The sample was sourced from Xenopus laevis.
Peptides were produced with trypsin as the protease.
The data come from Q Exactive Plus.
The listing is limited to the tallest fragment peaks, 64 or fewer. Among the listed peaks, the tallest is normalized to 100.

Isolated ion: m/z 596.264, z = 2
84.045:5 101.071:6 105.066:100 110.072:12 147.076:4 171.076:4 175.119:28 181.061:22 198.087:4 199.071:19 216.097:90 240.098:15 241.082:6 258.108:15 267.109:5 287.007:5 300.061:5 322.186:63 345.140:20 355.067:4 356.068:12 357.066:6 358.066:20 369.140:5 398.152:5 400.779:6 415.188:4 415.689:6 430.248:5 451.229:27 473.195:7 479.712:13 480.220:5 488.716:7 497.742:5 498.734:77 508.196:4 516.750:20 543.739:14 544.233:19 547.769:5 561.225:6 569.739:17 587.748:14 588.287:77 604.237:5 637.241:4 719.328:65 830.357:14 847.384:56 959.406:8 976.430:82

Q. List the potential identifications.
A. SQEQMHEFR
P(correct): 99%

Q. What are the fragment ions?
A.
- 216.097: b2+
- 976.430: y7+
- 588.287: y4+
- 719.328: y5+
- 322.186: y2+
- 847.384: y6+
- 175.119: y1+
- 451.229: y3+
- 345.140: b3+
- 544.233: y8-NH3++
- 199.071: b2-NH3+
- 258.108: internal QE
- 240.098: internal QE-H2O
- 587.748: prec-NH3++
- 830.357: y6-NH3+
- 543.739: y8-H2O++
- 479.712: y7-H2O++
- 110.072: Imm-H
- 959.406: y7-NH3+
- 488.716: y7++
- 473.195: b4+
- 101.071: Imm-Q
- 415.689: y6-NH3++
- 84.045: Imm-E-H2O
- 267.109: internal HE
- 604.237: b5+
- 415.188: y6-H2O++
- 198.087: b2-H2O+

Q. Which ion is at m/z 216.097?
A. That's b2+ at m/z 216.097, in other words the first 2 residues (SQ), charge 1+.

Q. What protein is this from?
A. Actinin alpha 4 S homeolog isoform X2 (actn4.S, A0A8J1LN98), residues 756 to 764; number of other genes with the same peptide: 3.

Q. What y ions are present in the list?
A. y1, y2, y3, y4, y5, y6 and y7.

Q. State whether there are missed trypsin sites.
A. It has none.